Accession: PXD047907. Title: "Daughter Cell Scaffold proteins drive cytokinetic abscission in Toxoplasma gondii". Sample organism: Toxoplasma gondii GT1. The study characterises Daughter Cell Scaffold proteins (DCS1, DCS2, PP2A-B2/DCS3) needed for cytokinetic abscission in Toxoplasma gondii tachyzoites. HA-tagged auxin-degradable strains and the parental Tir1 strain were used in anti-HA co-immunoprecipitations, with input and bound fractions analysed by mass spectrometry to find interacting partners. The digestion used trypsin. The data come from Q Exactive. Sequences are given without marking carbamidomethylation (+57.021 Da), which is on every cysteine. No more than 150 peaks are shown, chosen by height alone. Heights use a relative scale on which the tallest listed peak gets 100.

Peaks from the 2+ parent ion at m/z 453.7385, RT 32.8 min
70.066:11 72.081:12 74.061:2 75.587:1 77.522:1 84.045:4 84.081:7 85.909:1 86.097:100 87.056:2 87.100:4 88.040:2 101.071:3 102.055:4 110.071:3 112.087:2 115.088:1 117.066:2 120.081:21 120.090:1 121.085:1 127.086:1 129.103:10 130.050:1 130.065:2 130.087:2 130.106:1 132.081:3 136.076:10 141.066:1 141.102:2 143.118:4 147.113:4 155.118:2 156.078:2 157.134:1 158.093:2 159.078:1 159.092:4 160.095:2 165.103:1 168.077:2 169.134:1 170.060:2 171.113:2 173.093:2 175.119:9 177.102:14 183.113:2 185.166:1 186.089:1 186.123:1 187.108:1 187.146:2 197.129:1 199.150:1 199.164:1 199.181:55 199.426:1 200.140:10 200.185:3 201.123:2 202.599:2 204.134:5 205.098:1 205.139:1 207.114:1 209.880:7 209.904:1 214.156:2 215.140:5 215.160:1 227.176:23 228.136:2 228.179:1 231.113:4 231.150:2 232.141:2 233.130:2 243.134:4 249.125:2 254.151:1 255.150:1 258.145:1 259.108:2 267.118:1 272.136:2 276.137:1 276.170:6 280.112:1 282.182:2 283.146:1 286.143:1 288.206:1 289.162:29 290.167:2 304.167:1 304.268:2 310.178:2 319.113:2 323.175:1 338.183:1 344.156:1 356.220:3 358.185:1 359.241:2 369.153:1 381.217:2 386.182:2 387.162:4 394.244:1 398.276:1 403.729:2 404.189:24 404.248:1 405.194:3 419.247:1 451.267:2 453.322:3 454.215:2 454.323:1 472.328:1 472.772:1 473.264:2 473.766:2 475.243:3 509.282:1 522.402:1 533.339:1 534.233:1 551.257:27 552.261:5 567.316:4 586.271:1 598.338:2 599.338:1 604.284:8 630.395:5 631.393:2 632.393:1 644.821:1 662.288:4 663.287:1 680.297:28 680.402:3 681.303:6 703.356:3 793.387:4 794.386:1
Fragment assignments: 175.119 y1+ +R; 232.141 y2+ +G; 289.162 y3+ +G; 404.189 y4+ +N(+0.98); 202.599 y4++; 551.257 y5+ +F; 276.137 y5++; 680.297 y6+ +E; 793.387 y7+ +L; 227.176 b2+ +LL; 356.220 b3+ +E; 158.093 y1-NH3+; 272.136 y3-NH3+; 386.182 y4-H2O+; 387.162 y4-NH3+; 534.233 y5-NH3+; 662.288 y6-H2O+; 199.181 a2+; 215.140 internal LE-CO; 243.134 internal LE; 84.045 Imm-E-H2O; 86.097 Imm-L/I; 102.055 Imm-E; 112.087 Imm-R-NH3; 120.081 Imm-F; 87.100 Imm-L/I iso1; 121.085 Imm-F iso1; 200.185 a2+ iso1; 228.179 b2+ iso1; 290.167 y3+ iso1; 405.194 y4+ iso1; 552.261 y5+ iso1; 663.287 y6-H2O+ iso1; 681.303 y6+ iso1; 794.386 y7+ iso1
Leading candidate: LLEFN(+0.98)GGR [almost certain]
PTMs: deamidation on N5 | Error: +1.9 ppm | Intensity explained: 59% | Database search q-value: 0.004 | Source protein: glycine--tRNA ligase (TGGT1_256990, S7UYX0) | Residues: 349-356 | Measured neutral mass: 905.462 Da | Residues the ladder does not order: none